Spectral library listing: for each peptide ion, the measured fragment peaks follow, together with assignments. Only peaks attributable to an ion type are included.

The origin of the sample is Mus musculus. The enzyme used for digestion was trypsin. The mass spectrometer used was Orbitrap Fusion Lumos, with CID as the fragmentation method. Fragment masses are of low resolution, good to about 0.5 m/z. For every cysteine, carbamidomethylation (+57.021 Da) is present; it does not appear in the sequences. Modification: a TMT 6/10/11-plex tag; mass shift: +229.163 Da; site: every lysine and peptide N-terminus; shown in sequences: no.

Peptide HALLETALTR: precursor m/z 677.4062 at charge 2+
339.2 15 a1+
367.2 39 b1+
410.2 7 a2+
438.4 60 b2+
439.2 8 b2+ M+1
447.7 8 b6++
460.2 8 y4+
483.3 11 b7++
551.3 45 b3+
561.3 49 y5+
562.3 9 y5+ M+1
590.3 7 b9++
646.4 11 b4-H2O+
664.4 19 b4+
668.5 32 parent-H2O++
690.3 18 y6+
793.4 40 b5+
794.4 12 b5+ M+1
803.4 43 y7+
804.4 9 y7+ M+1
876.3 6 b6-H2O+
894.5 13 b6+
895.5 6 b6+ M+1
916.5 53 y8+
917.5 12 y8+ M+1
965.6 21 b7+
987.5 100 y9+
988.6 27 y9+ M+1
1078.6 17 b8+
1079.6 6 b8+ M+1
1161.6 12 b9-H2O+
1179.6 10 b9+
1180.5 5 b9+ M+1
Estimated probability: 0.99

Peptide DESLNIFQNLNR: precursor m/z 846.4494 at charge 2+
345.2 28 b1+
474.1 25 b2+
561.2 16 b3+
788.4 46 b5+
791.3 39 y6+
838.2 100 parent-NH3++
901.4 43 b6+
902.5 27 b6+ M+1
1048.4 14 b7+
1176.5 13 b8+
1218.7 19 y10+
1517.6 20 b11+
Estimated probability: 0.99

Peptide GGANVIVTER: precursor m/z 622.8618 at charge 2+
287.1 11 b1+ or y2-NH3+
309.1 22 y5++
344.2 8 b2+
387.2 9 a3+
388.2 20 y3-NH3+
405.2 11 y3+
415.2 10 b3+
487.2 13 y4-NH3+
504.3 16 y4+
529.2 50 b4+
530.3 5 b4+ M+1
614.0 42 parent-H2O++
617.4 17 y5+
628.3 58 b5+
629.3 9 b5+ M+1
713.4 6 a6+
716.3 6 y6+
741.4 100 b6+
742.5 14 b6+ M+1
812.4 5 y7-H2O+
813.4 7 y7-NH3+
830.4 13 y7+
840.5 95 b7+
841.4 11 b7+ M+1
901.6 5 y8+
923.4 7 b8-H2O+
941.5 22 b8+
958.5 14 y9+
1042.5 7 a9+
1052.5 24 b9-H2O+
1070.6 66 b9+
1071.5 11 b9+ M+1
Estimated probability: 0.99

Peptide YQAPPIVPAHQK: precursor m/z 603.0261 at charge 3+
321.2 30 y3++
376.3 51 y1+
405.3 100 y5++
450.2 11 b6++
454.7 11 y6++
504.3 39 y2+
505.2 12 y2+ M+1
559.7 12 y8++
592.3 50 b3+
641.2 27 y3+
652.5 12 b10++
689.4 15 b4+
712.4 13 y4+
716.6 23 b11++
809.4 76 y5+
810.5 18 y5+ M+1
899.5 27 b6+
900.5 14 b6+ M+1
998.5 71 b7+
999.6 26 b7+ M+1
Estimated probability: 0.99

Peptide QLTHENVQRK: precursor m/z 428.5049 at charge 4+
355.2 15 b4++
358.2 16 b1+
359.1 6 b1+ M+1
376.2 18 y1+
377.2 4 y1+ M+1
380.6 76 y7+++ or y4++
419.8 35 b5++
437.4 30 y5++
452.0 52 y9+++
471.2 23 b2+
472.2 3 b2+ M+1
502.0 100 y6++
554.3 12 b3-H2O+
570.4 88 y7++
572.3 29 b3+
573.3 5 b3+ M+1
621.0 10 y8++
Estimated probability: 0.99